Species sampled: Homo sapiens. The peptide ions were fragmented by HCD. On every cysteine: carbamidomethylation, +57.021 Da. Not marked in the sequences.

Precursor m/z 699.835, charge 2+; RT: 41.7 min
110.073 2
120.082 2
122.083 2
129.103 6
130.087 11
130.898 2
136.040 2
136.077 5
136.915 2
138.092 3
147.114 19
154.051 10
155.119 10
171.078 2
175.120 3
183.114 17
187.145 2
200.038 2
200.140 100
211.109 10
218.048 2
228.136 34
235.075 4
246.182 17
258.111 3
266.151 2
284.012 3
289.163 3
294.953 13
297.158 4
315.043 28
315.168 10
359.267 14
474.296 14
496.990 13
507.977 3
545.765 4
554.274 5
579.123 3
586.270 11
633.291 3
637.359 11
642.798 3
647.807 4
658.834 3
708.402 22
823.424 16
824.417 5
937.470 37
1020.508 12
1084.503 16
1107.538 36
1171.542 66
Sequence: NLSM[+15.9949]NDAYDIVK
Estimated probability: 0.99
Also possible: none found
Modified residues: oxidation on M4
Formula: C59H95N15O22S
Monoisotopic mass: 1397.6497 Da
Matched intensity: 76%
Backbone bonds with an ion: 10 of 11
From protein: Dual specificity protein phosphatase 6 (DUSP6, Q16828)
Protein positions: 313-324
Identified fragments: 129.103: y1-18; 130.087: y1-17; 136.077: imm. Y; 147.114: y1; 200.140: a2; 211.109: b2-17; 228.136: b2; 235.075: int SM[+15.9949]; 246.182: y2; 297.158: b3-18; 315.168: b3; 359.267: y3; 474.296: y4; 554.274: y10-64^2+; 586.270: y10^2+; 637.359: y5; 708.402: y6; 823.424: y7; 937.470: y8; 1020.508: y9-64; 1084.503: y9; 1107.538: y10-64; 1171.542: y10